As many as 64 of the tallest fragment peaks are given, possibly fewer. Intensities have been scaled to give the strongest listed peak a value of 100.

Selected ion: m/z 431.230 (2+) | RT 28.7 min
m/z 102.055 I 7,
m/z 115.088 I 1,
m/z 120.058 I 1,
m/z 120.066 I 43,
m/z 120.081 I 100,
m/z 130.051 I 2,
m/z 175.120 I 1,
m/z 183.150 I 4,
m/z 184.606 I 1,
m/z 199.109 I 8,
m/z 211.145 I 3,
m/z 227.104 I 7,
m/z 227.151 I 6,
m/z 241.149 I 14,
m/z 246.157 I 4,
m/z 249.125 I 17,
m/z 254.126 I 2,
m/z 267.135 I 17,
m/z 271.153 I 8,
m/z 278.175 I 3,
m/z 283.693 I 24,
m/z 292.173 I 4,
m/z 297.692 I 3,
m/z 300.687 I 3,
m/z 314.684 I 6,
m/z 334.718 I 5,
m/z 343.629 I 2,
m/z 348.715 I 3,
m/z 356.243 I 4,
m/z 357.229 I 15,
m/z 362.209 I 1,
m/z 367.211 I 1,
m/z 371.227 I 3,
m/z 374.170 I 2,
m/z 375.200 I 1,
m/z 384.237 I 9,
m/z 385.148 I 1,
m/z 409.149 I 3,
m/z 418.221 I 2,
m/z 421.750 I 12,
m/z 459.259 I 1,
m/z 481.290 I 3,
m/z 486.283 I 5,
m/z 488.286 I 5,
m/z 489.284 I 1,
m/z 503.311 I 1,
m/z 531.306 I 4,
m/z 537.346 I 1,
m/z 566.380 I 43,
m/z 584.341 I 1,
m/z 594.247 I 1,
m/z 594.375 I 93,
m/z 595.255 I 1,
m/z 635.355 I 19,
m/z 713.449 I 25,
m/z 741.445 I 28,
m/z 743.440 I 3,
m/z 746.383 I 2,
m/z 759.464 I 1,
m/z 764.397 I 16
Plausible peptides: {"PEFLEAR": "probable, 90%"}
Theoretical neutral mass: 860.4392 Da | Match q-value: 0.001 | Observed mass: 860.445 Da | Cleavage: one end was not made by the enzyme
Explained peaks: 102.055: imm. E; 120.081: imm. F; 175.120: y1; 199.109: a2; 227.104: b2; 246.157: y2; 374.170: b3; 375.200: y3; 488.286: y4; 635.355: y5; 746.383: y6-H2O; 764.397: y6

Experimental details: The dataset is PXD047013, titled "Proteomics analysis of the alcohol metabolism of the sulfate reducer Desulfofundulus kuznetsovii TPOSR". Organism: Desulfofundulus sp. TPOSR. Recorded for this sample: strain: TPOSR (DSM 110707); genome: GCF_011393055.1; material: cells; time: mid-exponential phase. The digest was prepared with trypsin. Acquired on Orbitrap Exploris 480 with HCD.